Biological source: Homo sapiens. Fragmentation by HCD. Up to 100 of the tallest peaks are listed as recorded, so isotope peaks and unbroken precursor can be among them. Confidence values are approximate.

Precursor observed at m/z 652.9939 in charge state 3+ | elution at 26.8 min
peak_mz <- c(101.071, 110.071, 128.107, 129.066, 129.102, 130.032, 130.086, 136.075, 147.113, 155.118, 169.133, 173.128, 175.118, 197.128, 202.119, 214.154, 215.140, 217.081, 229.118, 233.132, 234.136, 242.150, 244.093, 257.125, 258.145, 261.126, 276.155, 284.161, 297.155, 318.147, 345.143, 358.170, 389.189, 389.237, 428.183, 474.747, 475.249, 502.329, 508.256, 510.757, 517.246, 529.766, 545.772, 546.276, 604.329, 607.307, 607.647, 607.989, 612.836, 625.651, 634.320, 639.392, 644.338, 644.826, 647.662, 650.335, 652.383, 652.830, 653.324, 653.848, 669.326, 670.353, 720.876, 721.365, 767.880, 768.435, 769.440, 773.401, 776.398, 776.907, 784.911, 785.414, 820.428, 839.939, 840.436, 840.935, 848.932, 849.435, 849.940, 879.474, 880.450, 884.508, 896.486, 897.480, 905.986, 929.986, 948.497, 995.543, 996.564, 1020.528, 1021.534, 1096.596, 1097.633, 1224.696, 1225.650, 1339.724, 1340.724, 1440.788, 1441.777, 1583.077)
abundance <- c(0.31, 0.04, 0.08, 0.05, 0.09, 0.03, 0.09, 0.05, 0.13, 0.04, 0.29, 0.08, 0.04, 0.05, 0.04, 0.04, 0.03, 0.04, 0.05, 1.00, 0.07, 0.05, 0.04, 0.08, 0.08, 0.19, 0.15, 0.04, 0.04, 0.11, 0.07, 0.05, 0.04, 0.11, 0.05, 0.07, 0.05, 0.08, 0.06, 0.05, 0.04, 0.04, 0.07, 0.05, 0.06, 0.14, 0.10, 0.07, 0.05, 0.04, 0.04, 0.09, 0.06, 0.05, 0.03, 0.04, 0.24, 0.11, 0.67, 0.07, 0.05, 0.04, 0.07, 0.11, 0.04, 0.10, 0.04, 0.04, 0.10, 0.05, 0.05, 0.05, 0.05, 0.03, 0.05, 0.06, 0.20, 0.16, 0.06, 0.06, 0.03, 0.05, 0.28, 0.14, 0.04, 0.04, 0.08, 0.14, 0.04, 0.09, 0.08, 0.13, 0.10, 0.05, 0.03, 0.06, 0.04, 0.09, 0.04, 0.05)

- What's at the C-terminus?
  The residue is lysine (K).

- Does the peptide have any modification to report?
  Yes, it bears oxidation on M1.

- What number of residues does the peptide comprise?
  17 residues in total.

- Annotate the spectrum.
  147.113: y1; 276.155: y2; 389.237: y3; 502.329: y4; 639.392: y5; 768.435: y6; 896.486: y7; 995.543: y8; 1096.596: y9; 612.836: y10(2+); 670.353: y11(2+); 720.876: y12(2+); 784.911: y13(2+); 820.428: y14(2+); 848.932: y15(2+); 261.126: b2; 318.147: b3; 389.189: b4; 517.246: b5; 129.102: y1-H2O; 130.086: y1-NH3; 258.145: y2-H2O; 879.474: y7-NH3; 604.329: y10-NH3(2+); 776.398: y13-NH3(2+); 839.939: y15-H2O(2+); 197.128: b2-CH4SO; 669.326: b7-CH4SO; 233.132: a2; 129.066: internal GA; 217.081: internal TD; 242.150: internal IGA; 244.093: internal DQ; 257.125: internal GAQ; 345.143: internal QTD; 508.256: internal QEHL; 101.071: imm Q; 110.071: imm H; 234.136: a2 M+1; 769.440: y6 M+1; 785.414: y13(2+) M+1; 840.436: y15-H2O(2+) M+1; 840.935: y15-H2O(2+) M+2; 849.435: y15(2+) M+1; 849.940: y15(2+) M+2

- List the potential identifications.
  1. M(ox)IGAQTDQTVQEHLIEK, 99%

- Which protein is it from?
  Exportin-1 (XPO1, O14980), residues 640 to 656.